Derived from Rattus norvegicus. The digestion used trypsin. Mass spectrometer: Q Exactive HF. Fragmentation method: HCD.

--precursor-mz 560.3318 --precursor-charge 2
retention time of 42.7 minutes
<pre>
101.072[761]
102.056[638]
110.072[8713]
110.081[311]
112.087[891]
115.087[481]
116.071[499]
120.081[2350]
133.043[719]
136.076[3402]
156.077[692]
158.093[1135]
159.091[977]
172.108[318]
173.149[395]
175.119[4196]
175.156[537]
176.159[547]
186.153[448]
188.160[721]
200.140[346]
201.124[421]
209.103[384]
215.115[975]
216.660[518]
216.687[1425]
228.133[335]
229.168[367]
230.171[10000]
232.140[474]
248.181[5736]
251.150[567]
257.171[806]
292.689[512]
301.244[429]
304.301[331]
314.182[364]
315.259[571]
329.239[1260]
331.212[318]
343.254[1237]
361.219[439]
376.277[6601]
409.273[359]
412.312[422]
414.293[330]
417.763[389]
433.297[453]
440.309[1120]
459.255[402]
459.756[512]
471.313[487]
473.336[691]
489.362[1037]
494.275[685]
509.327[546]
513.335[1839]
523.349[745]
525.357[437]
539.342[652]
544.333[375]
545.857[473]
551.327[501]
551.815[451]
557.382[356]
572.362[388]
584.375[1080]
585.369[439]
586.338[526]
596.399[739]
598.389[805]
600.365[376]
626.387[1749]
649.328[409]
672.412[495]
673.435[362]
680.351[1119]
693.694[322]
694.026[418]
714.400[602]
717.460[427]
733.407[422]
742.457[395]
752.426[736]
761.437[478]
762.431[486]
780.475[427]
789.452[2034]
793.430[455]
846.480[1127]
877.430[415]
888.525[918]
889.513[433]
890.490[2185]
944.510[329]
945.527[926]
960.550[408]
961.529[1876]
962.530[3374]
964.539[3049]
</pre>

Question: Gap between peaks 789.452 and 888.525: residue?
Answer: That is a gap of 99.073, so it matches valine (V) (residue mass 99.068).

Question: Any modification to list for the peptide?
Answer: Yes, this peptide carries a TMT 6/10/11-plex tag on the N-terminus.

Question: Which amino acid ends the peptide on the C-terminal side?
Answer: That is arginine (R).

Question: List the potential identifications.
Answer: [TMT6plex]-PIWYVGR
ID confidence: confident

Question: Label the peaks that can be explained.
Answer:
- 175.119: y1 +R
- 232.140: y2 +G
- 331.212: y3 +V
- 494.275: y4 +Y
- 680.351: y5 +W
- 793.430: y6 +I
- 440.309: b2 +[TMT6plex]-PI
- 626.387: b3 +W
- 789.452: b4 +Y
- 888.525: b5 +V
- 945.527: b6 +G
- 158.093: y1-17
- 215.115: y2-17
- 314.182: y3-17
- 412.312: a2
- 598.389: a3
- 551.327: p-18^2
- 551.815: p-17^2
- 112.087: imm(R-17)
- 136.076: imm(Y)
- 159.091: imm(W)
- 230.171: intact tag

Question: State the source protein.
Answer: 2-oxoglutarate dehydrogenase-like, mitochondrial (Ogdhl, D3ZQD3), residues 968 to 974.

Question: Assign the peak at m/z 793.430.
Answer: At m/z 793.430: y6, corresponding to the last 6 residues (IWYVGR), charge 1+.